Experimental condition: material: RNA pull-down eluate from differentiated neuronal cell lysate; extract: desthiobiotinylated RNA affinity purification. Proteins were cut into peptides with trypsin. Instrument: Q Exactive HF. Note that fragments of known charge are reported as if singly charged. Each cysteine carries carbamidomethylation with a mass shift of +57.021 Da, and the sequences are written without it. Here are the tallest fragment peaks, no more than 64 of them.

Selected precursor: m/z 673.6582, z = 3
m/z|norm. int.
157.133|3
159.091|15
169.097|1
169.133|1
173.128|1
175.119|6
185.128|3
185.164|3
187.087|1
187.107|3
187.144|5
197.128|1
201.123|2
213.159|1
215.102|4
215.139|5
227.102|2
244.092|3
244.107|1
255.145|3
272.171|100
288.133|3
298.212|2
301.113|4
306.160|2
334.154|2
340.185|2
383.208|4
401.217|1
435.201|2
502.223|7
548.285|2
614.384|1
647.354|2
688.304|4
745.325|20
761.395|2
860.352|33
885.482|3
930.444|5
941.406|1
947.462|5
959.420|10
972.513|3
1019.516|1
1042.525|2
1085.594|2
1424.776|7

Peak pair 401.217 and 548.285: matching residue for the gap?
Peak-to-peak difference 147.068; matches phenylalanine (F), residue mass 147.068.

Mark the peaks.
175.119 y1+ +R, 272.171 y2+ +P, 502.223 y4+ +DD, 688.304 y5+ +W, 745.325 y6+ +G, 860.352 y7+ +D, 959.420 y8+ +V, 215.139 b2+ +LT, 401.217 b3+ +W, 548.285 b4+ +F, 647.354 b5+ +V, 761.395 b6+ +N, 947.462 b8+ +EG, 255.145 y2-NH3+, 941.406 y8-H2O+, 197.128 b2-H2O+, 383.208 b3-H2O+, 1042.525 b9-H2O+, 187.144 a2+, 185.164 int. LV-CO, 187.107 int. VD-CO, 213.159 int. LV, 215.102 int. VD, 244.092 int. NE, 244.107 int. GW, 288.133 int. TW, 301.113 int. NEG, 306.160 int. WF-CO, 334.154 int. WF, 435.201 int. TWF, 159.091 Imm-W

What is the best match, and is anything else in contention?
  LTWFVNEGLVDGWDDPR (confidence 0.99)

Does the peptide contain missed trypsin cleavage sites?
No missed sites.

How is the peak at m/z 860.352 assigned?
At m/z 860.352: y7+, corresponding to the last 7 residues (DGWDDPR), charge 1+.